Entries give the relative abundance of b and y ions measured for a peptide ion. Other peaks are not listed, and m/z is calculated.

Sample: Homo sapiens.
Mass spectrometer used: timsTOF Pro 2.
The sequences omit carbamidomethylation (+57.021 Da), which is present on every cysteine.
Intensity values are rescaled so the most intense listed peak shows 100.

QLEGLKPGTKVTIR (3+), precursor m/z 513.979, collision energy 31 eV
242.150: 36 "b2"
389.251: 11 "y3"
436.272: 29 "y8^2"
500.319: 51 "y9^2"
585.372: 100 "y11^2"
616.414: 52 "y5"
717.462: 26 "y6"
774.483: 11 "y7"
871.536: 68 "y8"

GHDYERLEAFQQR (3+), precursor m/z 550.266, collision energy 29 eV
303.178: 40 "y2"
310.115: 31 "b3"
431.236: 52 "y3"
500.728: 100 "b8^2"
524.288: 58 "y8^2"
536.246: 39 "b9^2"
649.342: 11 "y5"
670.341: 92 "y10^2"
727.855: 55 "y11^2"

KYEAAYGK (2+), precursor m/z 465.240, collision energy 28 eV
367.198: 69 "y3"
421.208: 16 "b3"
438.235: 58 "y4"
563.282: 74 "b5"
638.314: 34 "y6"
726.346: 52 "b6"
801.378: 100 "y7"

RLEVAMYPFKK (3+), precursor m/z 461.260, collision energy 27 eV
260.168: 35 "y4^2"
275.208: 37 "y2"
399.235: 42 "b3"
422.276: 32 "y3"
492.273: 18 "y8^2"
498.303: 63 "b4"
519.329: 99 "y4"
569.341: 100 "b5"
682.392: 18 "y5"
700.381: 97 "b6"
813.433: 22 "y6"
863.444: 30 "b7"

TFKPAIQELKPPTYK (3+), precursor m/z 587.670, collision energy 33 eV
411.224: 51 "y3"
474.271: 56 "b4"
508.277: 31 "y4"
545.308: 29 "b5"
605.329: 32 "y5"
608.850: 18 "y10^2"
658.392: 15 "b6"
692.895: 49 "y12^2"
733.424: 57 "y6"
756.943: 47 "y13^2"
846.508: 22 "y7"
975.551: 50 "y8"
1103.609: 100 "y9"
1216.694: 16 "y10"